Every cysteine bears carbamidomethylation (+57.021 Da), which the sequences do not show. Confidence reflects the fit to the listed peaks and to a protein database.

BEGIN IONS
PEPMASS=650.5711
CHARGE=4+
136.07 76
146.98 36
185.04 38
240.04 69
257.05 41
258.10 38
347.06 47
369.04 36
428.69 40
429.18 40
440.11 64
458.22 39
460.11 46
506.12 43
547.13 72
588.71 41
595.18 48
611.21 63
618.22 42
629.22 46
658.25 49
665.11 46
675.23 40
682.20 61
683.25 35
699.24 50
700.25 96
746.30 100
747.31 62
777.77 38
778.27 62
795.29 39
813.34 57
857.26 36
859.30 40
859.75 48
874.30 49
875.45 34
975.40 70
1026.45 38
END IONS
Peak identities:
146.98 y1
347.06 y3
547.13 y5
675.23 y6
746.30 y7
874.30 y8
975.40 y9
257.05 b2
629.22 b6
700.25 b7
813.34 b8
699.24 b13++
611.21 b6-H2O
682.20 b7-H2O
795.29 b8-H2O
683.25 b7-H2O iso1
747.31 y7 iso1
875.45 y8 iso1
Ranking:
#1 QQEAATALAEQQQNLTQAQAEAEK (90%)
Formula: C106H175N33O43; Error: +1.2 ppm; Explained intensity: 50%; Bonds covered: 12 of 23; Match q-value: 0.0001; Protein: ATP synthase subunit b (atpF, Q112Z4); Observed mass: 2598.255 Da; Residues the ladder does not order: E3-T6, A9-Q13, N14-L15, A20-E21, A22-E23

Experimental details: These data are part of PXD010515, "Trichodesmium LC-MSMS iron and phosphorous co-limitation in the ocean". This one is from Trichodesmium erythraeum IMS101. The sample: strain: IMS101. Enzymatic digestion was performed using trypsin. Tandem mass spectra were obtained on Orbitrap Fusion. Fragments were measured at unit resolution, so match them within 0.5 m/z.